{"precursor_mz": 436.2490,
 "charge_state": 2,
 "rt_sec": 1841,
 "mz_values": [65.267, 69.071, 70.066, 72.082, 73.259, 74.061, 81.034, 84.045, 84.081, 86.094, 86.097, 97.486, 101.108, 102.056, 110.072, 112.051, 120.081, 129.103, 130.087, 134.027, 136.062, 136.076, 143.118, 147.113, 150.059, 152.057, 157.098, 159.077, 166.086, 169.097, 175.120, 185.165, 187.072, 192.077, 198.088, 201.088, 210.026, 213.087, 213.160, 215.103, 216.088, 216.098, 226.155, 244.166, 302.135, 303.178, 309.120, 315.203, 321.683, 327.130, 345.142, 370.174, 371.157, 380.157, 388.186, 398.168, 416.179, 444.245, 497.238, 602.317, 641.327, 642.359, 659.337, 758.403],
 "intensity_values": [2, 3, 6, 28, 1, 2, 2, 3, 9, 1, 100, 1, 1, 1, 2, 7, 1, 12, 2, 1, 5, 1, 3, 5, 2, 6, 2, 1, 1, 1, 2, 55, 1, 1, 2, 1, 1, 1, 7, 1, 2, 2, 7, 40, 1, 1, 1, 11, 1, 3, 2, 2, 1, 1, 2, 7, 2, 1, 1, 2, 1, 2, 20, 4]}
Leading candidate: IVGGTEAPK - very strong
Mods: none
Chemical formula: C38H66N10O13
Precursor mass error: +2.7 ppm
Explained intensity: 81%
Bond coverage: 7 of 8
Measured neutral mass: 870.483 Da
Order not shown by the fragments: G4-T5
Explained peaks:
  147.113 y1 +K
  244.166 y2 +P
  315.203 y3 +A
  444.245 y4 +E
  602.317 y6 +GT
  659.337 y7 +G
  758.403 y8 +V
  213.160 b2 +IV
  129.103 y1-H2O
  130.087 y1-NH3
  226.155 y2-H2O
  641.327 y7-H2O
  185.165 a2
  157.098 internal-VG
  159.077 internal-GT
  169.097 internal-AP
  198.088 internal-GGT-H2O
  201.088 internal-EA
  216.098 internal-GGT
  302.135 internal-TEA
  345.142 internal-GGTE
  70.066 imm(P)
  72.082 imm(V)
  74.061 imm(T)
  84.045 imm(E-H2O)
  84.081 imm(K-NH3)
  86.097 imm(L/I)
  101.108 imm(K)
  102.056 imm(E)

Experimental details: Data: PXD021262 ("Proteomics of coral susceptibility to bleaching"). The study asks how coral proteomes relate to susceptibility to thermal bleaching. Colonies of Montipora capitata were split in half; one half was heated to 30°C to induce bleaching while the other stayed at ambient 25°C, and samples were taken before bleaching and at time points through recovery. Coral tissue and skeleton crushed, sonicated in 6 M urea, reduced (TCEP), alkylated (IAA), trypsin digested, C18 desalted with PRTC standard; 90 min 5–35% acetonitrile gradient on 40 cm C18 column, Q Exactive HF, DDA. Sample conditions: organism: Montipora capitata; material: coral tissue and skeletal matrix. The protease used was trypsin. Fragmentation = HCD.